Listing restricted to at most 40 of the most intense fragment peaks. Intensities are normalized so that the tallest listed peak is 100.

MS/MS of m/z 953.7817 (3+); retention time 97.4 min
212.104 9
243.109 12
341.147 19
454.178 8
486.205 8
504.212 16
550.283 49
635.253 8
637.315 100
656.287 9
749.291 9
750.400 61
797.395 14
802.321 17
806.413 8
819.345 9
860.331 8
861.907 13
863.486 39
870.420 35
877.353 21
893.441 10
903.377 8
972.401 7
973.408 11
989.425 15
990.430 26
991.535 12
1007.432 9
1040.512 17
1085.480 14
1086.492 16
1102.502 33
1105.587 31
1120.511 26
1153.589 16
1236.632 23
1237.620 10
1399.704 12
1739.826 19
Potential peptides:
#1 QNPMANYTSIPNEYMNQLISPFMR (0.99)
PTMs: none; Calculated monoisotopic mass: 2858.3190 Da; Precursor error: +1.5 ppm; Explained intensity: 76%; Backbone bonds with an ion: 13 of 23; Neutral mass: 2858.323 Da
Matched peaks:
- 212.104: int NP
- 243.109: b2
- 341.147: int PNE
- 454.178: b4-NH3
- 504.212: int PNEY
- 550.283: y4
- 635.253: int PNEYM
- 637.315: y5
- 656.287: b6
- 749.291: int PNEYMN
- 750.400: y6
- 802.321: b7-NH3
- 819.345: b7
- 861.907: y14-NH3^2
- 863.486: y7
- 870.420: y14^2
- 903.377: b8-NH3
- 989.425: b9-H2O
- 991.535: y8
- 1007.432: b9
- 1102.502: b10-H2O
- 1105.587: y9
- 1120.511: b10
- 1236.632: y10
- 1399.704: y11
- 1739.826: y14
Likely interfering peptide: ILEDVKQDDYLNFILFSGDVTTWK [z=3] - y7 806.413, y8 893.441, y9 1040.512, y10 1153.589

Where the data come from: The peptides result from digestion with trypsin. Tandem mass spectra were obtained on Orbitrap Fusion Lumos by means of HCD fragmentation.